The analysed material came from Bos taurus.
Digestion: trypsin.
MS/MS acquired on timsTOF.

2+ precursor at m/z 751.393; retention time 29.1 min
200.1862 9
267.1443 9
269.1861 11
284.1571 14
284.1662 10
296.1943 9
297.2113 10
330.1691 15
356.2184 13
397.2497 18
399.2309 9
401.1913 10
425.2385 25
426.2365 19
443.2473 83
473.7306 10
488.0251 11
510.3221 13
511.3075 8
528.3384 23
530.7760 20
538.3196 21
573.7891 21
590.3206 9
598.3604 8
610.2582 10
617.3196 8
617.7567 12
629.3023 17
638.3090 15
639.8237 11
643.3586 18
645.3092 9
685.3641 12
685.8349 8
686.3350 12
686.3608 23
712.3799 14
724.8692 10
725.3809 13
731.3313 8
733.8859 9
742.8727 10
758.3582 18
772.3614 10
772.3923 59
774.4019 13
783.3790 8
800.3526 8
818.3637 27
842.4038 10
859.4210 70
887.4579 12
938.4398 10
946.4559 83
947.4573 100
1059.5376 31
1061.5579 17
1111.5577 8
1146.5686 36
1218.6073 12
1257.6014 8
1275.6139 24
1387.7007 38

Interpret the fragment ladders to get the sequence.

Given a precursor m/z of 751.393 and a charge of 2+, the neutral mass equals 1500.771 Da.

Reading from the C-terminal end, the y series starts at water plus a proton (19.018):
y2 284.1662: +265.1484 = perhaps H + K (order unknown)
y3 397.2497: +113.0835 = L/I
y ion 685.3641: +288.1144 = perhaps C(+57.02) + K (order unknown)
y ion 772.3923: +87.0282 = S
y ion 859.4210: +87.0287 = S
y ion 946.4559: +87.0349 = S
y ion 1059.5376: +113.0817 = L/I
y ion 1146.5686: +87.0310 = S
y ion 1275.6139: +129.0453 = E
The whole peptide (MH+) lies 226.16 above the last y ion, matching a mass that would fit L/I + L/I

Series: b; read from: N-terminus; start: a proton (1.007):
b ion 356.2184: +355.2111 = an unresolved gap
b ion 443.2473: +87.0289 = S
b ion 643.3586: +200.1113 = perhaps L/I + S, or T + V (order unknown)
b ion 1218.6073: +575.2487 = an unresolved gap
How far from the last b ion to MH+ minus water? 265.16 = perhaps H + K (order unknown)

Combined: [226.16 Da]ESLSSS[288.1144 Da]L[265.1484 Da]. These steps give only the mass of each gap. Each L may be isoleucine.

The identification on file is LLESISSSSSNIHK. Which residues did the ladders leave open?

The gap of 226.16 is LL, calculated 226.168.
The gap of 288.1144 is SSN, calculated 288.107.
The gap of 265.1484 is HK, calculated 265.154.
The peptide's calculated mass is 1500.778 Da.

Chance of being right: 99%
Annotated peaks: y2 = 284.1662; y3 = 397.2497; y6 = 685.3641; y7 = 772.3923; y8 = 859.4210; y9 = 946.4559; y9(2+) = 473.7306; y10 = 1059.5376; y11 = 1146.5686; y11(2+) = 573.7891; y12 = 1275.6139; y12(2+) = 638.3090; b3 = 356.2184; b4 = 443.2473; b6 = 643.3586; b12 = 1218.6073; y2-NH3 = 267.1443; y8-NH3 = 842.4038; y12-H2O = 1257.6014; y12-H2O(2+) = 629.3023; y13-NH3(2+) = 686.3350; b4-H2O = 425.2385; b5-H2O = 538.3196; b7-H2O = 712.3799; precursor-NH3(2+) = 742.8727; y9 iso1 = 947.4573